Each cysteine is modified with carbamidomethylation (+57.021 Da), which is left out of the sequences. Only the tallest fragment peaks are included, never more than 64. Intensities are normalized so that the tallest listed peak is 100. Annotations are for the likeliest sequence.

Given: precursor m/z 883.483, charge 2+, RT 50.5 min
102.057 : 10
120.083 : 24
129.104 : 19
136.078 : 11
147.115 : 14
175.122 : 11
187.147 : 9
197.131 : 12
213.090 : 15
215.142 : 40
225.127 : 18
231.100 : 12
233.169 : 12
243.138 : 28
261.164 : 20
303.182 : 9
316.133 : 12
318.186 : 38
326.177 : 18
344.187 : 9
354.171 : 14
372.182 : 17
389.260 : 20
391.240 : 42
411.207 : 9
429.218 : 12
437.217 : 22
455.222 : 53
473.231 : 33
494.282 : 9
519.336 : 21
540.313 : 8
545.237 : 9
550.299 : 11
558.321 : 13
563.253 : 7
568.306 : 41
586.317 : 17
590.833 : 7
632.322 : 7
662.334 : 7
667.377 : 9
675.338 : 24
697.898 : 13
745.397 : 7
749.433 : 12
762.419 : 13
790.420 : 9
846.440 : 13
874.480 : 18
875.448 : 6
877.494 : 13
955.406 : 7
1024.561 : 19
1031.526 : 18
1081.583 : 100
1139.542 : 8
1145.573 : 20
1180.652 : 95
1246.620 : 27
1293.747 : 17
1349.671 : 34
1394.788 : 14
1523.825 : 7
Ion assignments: {"147.115": "y1+ +K", "391.240": "y3+ +PF", "519.336": "y4+ +K", "749.433": "y6+ +TE", "877.494": "y7+ +Q", "1024.561": "y8+ +F", "1081.583": "y9+ +G", "1180.652": "y10+ +V", "590.833": "y10++", "1293.747": "y11+ +I", "1394.788": "y12+ +T", "697.898": "y12++", "1523.825": "y13+ +E", "762.419": "y13++", "243.138": "b2+ +EL", "372.182": "b3+ +E", "473.231": "b4+ +T", "586.317": "b5+ +I", "129.104": "y1-H2O+", "225.127": "b2-H2O+", "354.171": "b3-H2O+", "455.222": "b4-H2O+", "568.306": "b5-H2O+", "667.377": "b6-H2O+", "102.057": "a1+", "215.142": "a2+", "344.187": "a3+", "558.321": "a5+", "874.480": "precursor-H2O++", "213.090": "internal-ET-H2O", "231.100": "internal-ET", "120.083": "Imm-F"}
Peptide matches:
- ELETIVGFQTEKPFK: 0.99
PTMs: none; Calculated monoisotopic mass: 1764.9298 Da; Share of listed intensity explained: 64%; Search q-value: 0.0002; Measured neutral mass: 1764.951 Da

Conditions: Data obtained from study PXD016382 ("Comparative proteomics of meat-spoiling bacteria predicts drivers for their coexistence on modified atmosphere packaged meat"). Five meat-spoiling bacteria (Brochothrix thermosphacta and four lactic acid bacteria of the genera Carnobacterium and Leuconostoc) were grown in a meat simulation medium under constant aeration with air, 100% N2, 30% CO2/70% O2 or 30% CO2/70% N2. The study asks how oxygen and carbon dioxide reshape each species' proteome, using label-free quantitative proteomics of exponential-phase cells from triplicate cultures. Recorded for this sample: material: bacterial cells; medium: meat simulation medium; time: exponential growth phase. Protein digestion was performed with trypsin. Fragment spectra were generated by HCD and measured on Q Exactive HF-X.